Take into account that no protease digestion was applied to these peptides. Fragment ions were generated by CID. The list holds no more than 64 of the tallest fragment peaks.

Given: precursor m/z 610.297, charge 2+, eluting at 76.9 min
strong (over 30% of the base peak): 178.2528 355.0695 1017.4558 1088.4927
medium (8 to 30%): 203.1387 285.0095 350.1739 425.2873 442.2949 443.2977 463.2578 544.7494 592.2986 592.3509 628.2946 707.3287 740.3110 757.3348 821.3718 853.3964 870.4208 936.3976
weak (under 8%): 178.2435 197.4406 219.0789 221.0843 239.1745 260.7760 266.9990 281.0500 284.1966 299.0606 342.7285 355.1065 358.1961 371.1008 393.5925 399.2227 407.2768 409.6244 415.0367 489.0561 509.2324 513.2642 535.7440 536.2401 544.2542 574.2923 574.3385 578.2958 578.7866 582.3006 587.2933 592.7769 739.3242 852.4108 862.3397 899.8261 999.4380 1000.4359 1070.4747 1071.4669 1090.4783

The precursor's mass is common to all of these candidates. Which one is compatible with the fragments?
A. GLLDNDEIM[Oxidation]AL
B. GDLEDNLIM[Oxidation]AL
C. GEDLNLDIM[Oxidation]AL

Answer: A
The b and y ions that match come to 15 for A, 7 for B and 8 for C.

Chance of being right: 0.99
Assigned peaks:
203.1387 → y2
219.0789 → internal M[Oxidation]A
284.1966 → b3
350.1739 → y3
399.2227 → b4
463.2578 → y4
513.2642 → b5
574.2923 → y5-18
578.2958 → precursor-64^2+
592.2986 → y5
628.2946 → b6
707.3287 → y6
739.3242 → b7-18
740.3110 → b7-17
757.3348 → b7
821.3718 → y7
852.4108 → b8-18
853.3964 → b8-17
870.4208 → b8
936.3976 → y8
999.4380 → b9-18
1000.4359 → b9-17
1017.4558 → b9
1070.4747 → b10-18
1071.4669 → b10-17
1088.4927 → b10